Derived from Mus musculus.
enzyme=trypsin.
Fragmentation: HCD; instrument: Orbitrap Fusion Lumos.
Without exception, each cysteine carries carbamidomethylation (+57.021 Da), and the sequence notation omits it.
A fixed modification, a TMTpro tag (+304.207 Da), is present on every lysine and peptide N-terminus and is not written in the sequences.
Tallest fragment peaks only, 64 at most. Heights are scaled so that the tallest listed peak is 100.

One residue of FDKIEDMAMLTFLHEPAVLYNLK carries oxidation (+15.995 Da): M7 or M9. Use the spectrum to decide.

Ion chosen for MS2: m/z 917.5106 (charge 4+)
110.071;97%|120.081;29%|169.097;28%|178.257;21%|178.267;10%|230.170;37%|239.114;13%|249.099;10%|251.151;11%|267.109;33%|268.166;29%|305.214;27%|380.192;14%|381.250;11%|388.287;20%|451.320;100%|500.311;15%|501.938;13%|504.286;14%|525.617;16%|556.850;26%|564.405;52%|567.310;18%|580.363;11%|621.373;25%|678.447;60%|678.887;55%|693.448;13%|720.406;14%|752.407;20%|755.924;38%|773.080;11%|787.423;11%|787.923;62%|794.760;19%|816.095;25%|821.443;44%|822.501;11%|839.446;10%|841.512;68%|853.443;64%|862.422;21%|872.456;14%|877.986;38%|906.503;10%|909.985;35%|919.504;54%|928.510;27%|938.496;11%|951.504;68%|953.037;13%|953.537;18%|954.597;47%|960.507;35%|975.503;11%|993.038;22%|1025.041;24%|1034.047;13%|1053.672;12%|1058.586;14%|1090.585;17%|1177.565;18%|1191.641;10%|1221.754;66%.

The modification is located at M7, i.e. FDKIEDM[Oxidation]AMLTFLHEPAVLYNLK. When tested against b7(2+) at 752.407 and b8(2+) at 787.923, the placement at M7 holds and the placement at M9 does not.

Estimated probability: 0.99
Peak labels:
451.320	y1
564.405	y2
678.447	y3
841.512	y4
954.597	y5
1053.672	y6
1221.754	y8
567.310	b2
500.311	b3(2+)
556.850	b4(2+)
621.373	b5(2+)
678.887	b6(2+)
752.407	b7(2+)
787.923	b8(2+)
853.443	b9(2+)
909.985	b10(2+)
960.507	b11(2+)
1034.047	b12(2+)
1090.585	b13(2+)
773.080	b14(3+)
816.095	b15(3+)
951.504	b11-H2O(2+)
1025.041	b12-H2O(2+)
169.097	int. PA
239.114	int. HE-CO
249.099	int. HE-H2O
251.151	int. LH
267.109	int. HE
268.166	int. PAV
380.192	int. LHE
381.250	int. PAVL
504.286	int. LYNL
110.071	imm(H)
120.081	imm(F)
305.214	intact tag